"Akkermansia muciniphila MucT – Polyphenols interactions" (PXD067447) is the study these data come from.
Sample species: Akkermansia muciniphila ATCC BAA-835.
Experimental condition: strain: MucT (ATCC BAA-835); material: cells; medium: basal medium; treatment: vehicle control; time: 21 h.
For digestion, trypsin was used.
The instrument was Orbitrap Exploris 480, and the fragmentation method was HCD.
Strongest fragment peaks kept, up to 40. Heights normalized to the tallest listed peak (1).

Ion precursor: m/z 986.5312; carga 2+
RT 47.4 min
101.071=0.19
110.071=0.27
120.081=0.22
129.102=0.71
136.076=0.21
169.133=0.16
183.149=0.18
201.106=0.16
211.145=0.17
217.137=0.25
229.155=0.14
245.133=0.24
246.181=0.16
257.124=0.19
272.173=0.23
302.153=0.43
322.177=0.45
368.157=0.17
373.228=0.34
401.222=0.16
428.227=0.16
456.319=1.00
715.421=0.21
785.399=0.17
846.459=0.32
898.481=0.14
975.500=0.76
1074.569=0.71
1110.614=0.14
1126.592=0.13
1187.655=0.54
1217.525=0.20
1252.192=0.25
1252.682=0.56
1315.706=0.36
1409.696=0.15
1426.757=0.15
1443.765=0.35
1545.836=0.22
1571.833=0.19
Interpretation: LMGVQQQLVEMMQPIVK
Reliability: 99%
Molecular formula: C86H150N22O24S3
Calculated mass: 1971.0355 Da
Precursor error: +6.2 ppm
Explained intensity: 70%
Cleavages seen: 12 of 16
From protein: Uncharacterized protein (Amuc_0793, B2UQ92)
Protein's organism: Akkermansia muciniphila
Marked peaks:
| m/z | ion |
|---|---|
| 456.319 | y4 |
| 975.500 | y8 |
| 1074.569 | y9 |
| 129.102 | y1-H2O |
| 1187.655 | y10 |
| 302.153 | b3 |
| 1315.706 | y11 |
| 1443.765 | y12 |
| 373.228 | a4 |
| 846.459 | y7 |
| 217.137 | a2 |
| 245.133 | b2 |
| 715.421 | y6 |
| 101.071 | Q immonium |
| 1571.833 | y13 |
| 257.124 | QQ internal |
| 183.149 | PI-CO internal |
| 211.145 | PI internal |
| 785.399 | b7 |
| 246.181 | y2 |
| 401.222 | b4 |
| 1426.757 | y12-NH3 |
| 898.481 | b8 |
| 229.155 | y2-NH3 |
| 1126.592 | b10 |